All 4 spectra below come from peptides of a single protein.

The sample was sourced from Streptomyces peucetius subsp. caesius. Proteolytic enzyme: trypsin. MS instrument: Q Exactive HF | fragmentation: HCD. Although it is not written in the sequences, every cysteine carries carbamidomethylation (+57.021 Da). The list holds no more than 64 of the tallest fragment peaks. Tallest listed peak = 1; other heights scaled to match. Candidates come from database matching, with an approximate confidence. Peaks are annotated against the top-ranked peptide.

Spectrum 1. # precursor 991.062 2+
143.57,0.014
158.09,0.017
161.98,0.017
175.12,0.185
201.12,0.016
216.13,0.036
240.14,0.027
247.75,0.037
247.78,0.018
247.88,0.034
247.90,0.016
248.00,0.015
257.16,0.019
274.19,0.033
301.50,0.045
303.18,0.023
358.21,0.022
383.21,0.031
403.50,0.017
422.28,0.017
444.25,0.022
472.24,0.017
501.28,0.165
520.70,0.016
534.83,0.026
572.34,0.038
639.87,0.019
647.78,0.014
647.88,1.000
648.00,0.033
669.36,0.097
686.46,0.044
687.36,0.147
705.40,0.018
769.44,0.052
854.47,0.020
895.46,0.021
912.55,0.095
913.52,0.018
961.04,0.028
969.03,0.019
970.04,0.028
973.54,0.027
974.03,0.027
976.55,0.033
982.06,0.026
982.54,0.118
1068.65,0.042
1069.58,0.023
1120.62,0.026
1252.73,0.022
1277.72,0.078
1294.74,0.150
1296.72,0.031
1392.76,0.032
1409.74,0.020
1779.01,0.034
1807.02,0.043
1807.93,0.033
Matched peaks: y1+ +R = 175.12, y2+ +V = 274.19, y6+ = 686.46, y8+ +PE = 912.55, y9+ +R = 1068.65, y9++ = 534.83, y11+ +PE = 1294.74, y11++ = 647.88, y12++ +D = 705.40, y13++ +K = 769.44, b2+ +SK = 216.13, b4+ +VE = 444.25, b5+ +K = 572.34, b6+ +D = 687.36, b9+ +PER = 1069.58, b15++ = 854.47, b16+ +V = 1807.02, y1-NH3+ = 158.09, y2-NH3+ = 257.16, y3-NH3+ = 358.21, y11-NH3+ = 1277.72, y12-NH3+ = 1392.76, b6-H2O+ = 669.36, b8-H2O+ = 895.46, a16+ = 1779.01, parent-H2O++ = 982.06, parent-NH3++ = 982.54, internal VT = 201.12, internal PER = 383.21, internal VEKD = 472.24
Suggested sequence: SKVEKDPERPEIVVTVR - 0.99

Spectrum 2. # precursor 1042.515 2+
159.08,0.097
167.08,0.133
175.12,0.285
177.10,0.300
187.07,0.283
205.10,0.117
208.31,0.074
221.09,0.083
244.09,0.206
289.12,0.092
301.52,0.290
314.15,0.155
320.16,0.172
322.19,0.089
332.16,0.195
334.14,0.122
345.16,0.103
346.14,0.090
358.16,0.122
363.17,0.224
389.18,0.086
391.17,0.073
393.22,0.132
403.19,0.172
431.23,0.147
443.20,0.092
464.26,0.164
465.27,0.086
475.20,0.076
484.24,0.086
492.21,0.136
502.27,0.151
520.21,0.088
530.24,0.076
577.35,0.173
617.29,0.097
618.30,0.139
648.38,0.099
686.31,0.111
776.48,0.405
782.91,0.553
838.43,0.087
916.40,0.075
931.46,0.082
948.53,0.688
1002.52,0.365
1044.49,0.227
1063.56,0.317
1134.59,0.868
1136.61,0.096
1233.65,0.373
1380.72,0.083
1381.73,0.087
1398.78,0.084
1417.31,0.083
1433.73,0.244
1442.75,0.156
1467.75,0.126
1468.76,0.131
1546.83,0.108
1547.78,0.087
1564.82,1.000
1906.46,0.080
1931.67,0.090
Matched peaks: y1+ +R = 175.12, y2+ +F = 322.19, y3+ +A = 393.22, y4+ +A = 464.26, y5+ +L = 577.35, y6+ +A = 648.38, y7+ +K = 776.48, y9+ +GD = 948.53, y10+ +D = 1063.56, y11+ +A = 1134.59, y12+ +V = 1233.65, y13+ +F = 1380.72, y14+ +S = 1467.75, y15+ +P = 1564.82, y15++ = 782.91, b2+ +GE = 187.07, b3+ +G = 244.09, b4+ +F = 391.17, b5+ +E = 520.21, y15-H2O+ = 1546.83, y15-NH3+ = 1547.78, y16-H2O++ = 838.43, a2+ = 159.08, a4+ = 363.17, a5+ = 492.21, internal GF-CO = 177.10, internal GF = 205.10, internal PSF-H2O = 314.15, internal PSF = 332.16, internal EGF = 334.14, internal PSFV = 431.23, internal PSFVA = 502.27, internal PSFVAD = 617.29, y13+ M+1 = 1381.73, y14+ M+1 = 1468.76
Suggested sequence: GEGFEPSFVADGDKALAAFR - 0.99

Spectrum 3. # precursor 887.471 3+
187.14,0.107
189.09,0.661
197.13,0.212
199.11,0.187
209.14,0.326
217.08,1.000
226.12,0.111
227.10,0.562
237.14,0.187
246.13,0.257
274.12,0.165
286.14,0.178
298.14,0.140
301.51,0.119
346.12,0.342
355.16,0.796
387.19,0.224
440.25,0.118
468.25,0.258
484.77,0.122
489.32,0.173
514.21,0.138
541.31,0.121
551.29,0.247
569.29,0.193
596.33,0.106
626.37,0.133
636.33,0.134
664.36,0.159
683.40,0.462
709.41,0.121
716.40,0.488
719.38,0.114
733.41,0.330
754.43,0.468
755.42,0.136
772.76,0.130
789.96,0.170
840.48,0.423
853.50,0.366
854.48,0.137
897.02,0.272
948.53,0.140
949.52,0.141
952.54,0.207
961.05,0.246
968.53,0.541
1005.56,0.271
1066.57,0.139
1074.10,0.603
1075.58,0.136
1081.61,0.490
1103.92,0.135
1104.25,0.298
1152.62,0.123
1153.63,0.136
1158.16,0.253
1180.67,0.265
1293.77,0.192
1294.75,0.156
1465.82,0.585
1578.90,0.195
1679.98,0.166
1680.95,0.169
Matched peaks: y4+ = 489.32, y5+ +H = 626.37, y6+ +G = 683.40, y7+ +A = 754.43, y8+ +V = 853.50, y9+ +D = 968.53, y9++ = 484.77, y10+ +I = 1081.61, y10++ = 541.31, y11+ +V = 1180.67, y12+ +L = 1293.77, y14+ +GD = 1465.82, y14++ = 733.41, y15+ +I = 1578.90, y15++ = 789.96, y16++ +T = 840.48, y17++ +L = 897.02, y18++ +Q = 961.05, y20++ +PE = 1074.10, y22++ +PA = 1158.16, b2+ +SE = 217.08, b3+ +E = 346.12, b5+ +PA = 514.21, y18-NH3++ = 952.54, a2+ = 189.09, internal EP-CO = 199.11, internal EP = 227.10, internal IGD = 286.14, internal EPA = 298.14, internal PEQ = 355.16, internal TIGD = 387.19, internal PEQL = 468.25, internal PEQLT = 569.29, internal PAPEQL = 636.33
Suggested sequence: SEEPAPEQLTIGDLVIDVAGHSVKR - 0.99

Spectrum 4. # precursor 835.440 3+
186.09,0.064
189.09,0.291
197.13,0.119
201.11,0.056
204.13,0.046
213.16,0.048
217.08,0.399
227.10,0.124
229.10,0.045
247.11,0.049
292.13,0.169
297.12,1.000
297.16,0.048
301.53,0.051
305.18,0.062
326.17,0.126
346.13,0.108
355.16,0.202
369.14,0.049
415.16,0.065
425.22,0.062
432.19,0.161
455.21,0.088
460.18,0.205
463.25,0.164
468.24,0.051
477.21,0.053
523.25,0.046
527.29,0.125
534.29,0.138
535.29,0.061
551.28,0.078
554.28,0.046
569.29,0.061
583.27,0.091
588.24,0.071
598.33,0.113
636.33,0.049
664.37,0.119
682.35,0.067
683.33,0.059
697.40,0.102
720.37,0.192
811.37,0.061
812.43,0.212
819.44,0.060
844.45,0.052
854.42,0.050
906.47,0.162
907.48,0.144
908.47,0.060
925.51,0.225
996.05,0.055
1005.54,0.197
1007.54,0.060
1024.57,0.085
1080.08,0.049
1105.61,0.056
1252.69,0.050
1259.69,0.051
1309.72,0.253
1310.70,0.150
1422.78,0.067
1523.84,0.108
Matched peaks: y5+ = 527.29, y6+ +A = 598.33, y7+ +V = 697.40, y8+ +D = 812.43, y9+ +I = 925.51, y9++ = 463.25, y10+ +V = 1024.57, y12+ +DL = 1252.69, y13+ +G = 1309.72, y14+ +I = 1422.78, y15+ +T = 1523.84, y19++ = 996.05, y21++ +PA = 1080.08, b2+ +SE = 217.08, b3+ +E = 346.13, y9-H2O+ = 907.48, y9-NH3+ = 908.47, y10-NH3+ = 1007.54, a2+ = 189.09, internal PEQ = 355.16, internal PEQL = 468.24, internal PAPEQ = 523.25, internal PEQLT = 569.29, internal PAPEQL = 636.33
Suggested sequence: SEEPAPEQLTIGDLVIDVAGHSVK - 0.99

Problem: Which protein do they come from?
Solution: DNA-binding response regulator MtrA (mtrA, A0ABY6I871).

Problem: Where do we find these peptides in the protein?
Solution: GEGFEPSFVADGDKALAAFR (24-43), SEEPAPEQLTIGDLVIDVAGHSVK (120-143), SEEPAPEQLTIGDLVIDVAGHSVKR (120-144), SKVEKDPERPEIVVTVR (200-216).

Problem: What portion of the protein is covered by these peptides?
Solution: Together they cover 62 out of 225 residues (28%).